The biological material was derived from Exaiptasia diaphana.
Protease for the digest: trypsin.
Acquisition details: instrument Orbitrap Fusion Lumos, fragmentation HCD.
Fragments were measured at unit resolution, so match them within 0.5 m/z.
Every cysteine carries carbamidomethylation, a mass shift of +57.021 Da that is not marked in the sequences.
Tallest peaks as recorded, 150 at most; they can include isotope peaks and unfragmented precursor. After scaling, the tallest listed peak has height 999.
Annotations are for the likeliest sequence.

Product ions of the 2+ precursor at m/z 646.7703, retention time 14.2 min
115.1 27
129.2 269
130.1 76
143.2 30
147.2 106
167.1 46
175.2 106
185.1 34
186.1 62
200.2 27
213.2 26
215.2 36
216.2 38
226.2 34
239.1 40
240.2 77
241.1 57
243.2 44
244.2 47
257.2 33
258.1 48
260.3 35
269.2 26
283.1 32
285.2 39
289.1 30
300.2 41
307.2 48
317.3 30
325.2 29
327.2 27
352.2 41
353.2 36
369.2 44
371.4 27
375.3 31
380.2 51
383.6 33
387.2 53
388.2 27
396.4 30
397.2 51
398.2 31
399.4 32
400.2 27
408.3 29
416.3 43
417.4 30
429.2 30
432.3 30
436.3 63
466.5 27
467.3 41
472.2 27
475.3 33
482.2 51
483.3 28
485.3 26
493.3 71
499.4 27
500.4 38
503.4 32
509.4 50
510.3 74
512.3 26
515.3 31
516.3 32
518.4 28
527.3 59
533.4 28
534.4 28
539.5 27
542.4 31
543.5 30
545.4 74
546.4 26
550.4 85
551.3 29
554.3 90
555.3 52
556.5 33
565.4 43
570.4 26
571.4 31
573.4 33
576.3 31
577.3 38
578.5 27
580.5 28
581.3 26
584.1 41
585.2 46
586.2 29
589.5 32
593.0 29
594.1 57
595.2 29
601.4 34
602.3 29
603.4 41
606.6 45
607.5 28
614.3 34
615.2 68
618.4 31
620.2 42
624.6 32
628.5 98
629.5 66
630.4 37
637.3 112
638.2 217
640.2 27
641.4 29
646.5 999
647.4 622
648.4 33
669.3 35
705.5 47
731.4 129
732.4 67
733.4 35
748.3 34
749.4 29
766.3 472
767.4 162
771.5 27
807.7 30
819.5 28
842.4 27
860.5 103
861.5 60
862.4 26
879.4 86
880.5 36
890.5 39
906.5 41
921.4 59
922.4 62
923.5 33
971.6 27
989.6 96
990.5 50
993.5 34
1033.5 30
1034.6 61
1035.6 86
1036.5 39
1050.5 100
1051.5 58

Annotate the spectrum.
147.2 (y1+ +K), 307.2 (y2+ +C), 467.3 (y3+ +C), 554.3 (y4+ +S), 669.3 (y5+ +D), 766.3 (y6+ +P), 879.4 (y7+ +L), 993.5 (y8+ +N), 1050.5 (y9+ +G), 115.1 (b2+ +GG), 243.2 (b3+ +Q), 300.2 (b4+ +G), 527.3 (b6+ +NL), 129.2 (y1-H2O+), 289.1 (y2-H2O+), 748.3 (y6-H2O+), 226.2 (b3-NH3+), 283.1 (b4-NH3+), 397.2 (b5-NH3+), 509.4 (b6-H2O+), 510.3 (b6-NH3+), 215.2 (a3+), 638.2 (p-H2O++), 767.4 (y6+ 13C), 880.5 (y7+ 13C), 1051.5 (y9+ 13C)

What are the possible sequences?
GGQGNLPDSCCK, probability 0.99

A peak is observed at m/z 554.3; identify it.
The ion y4+ gives the peak at m/z 554.3; it corresponds to the last 4 residues (SCCK), charge 1+.

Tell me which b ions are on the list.
b2, b3, b4 and b6.

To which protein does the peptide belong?
Tetraspanin (A0A913Y1N7), residues 80 to 91.